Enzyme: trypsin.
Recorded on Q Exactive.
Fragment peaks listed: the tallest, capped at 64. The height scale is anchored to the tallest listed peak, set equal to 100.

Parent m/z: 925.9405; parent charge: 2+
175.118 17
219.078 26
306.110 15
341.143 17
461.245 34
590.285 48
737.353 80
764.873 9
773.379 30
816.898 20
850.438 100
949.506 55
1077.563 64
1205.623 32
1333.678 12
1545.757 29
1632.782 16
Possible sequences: {"AM(+15.99)SPDQQQVLFENTAR": "99%"}
PTMs: oxidation on M2 | Calculated monoisotopic mass: 1849.8629 Da | Precursor error: +1.9 ppm | Bond coverage: 11 of 15 | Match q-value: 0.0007 | Order not fixed by the main ion series: A1-M2, P4-D5, N13-A15
Explained peaks: 850.438 = y7; 737.353 = y6; 1077.563 = y9; 949.506 = y8; 590.285 = y5; 461.245 = y4; 1205.623 = y10; 773.379 = y13++; 1545.757 = y13; 219.078 = b2; 816.898 = y14++; 341.143 = internal PDQ; 175.118 = y1; 1632.782 = y14; 306.110 = b3; 1333.678 = y11; 764.873 = y13-NH3++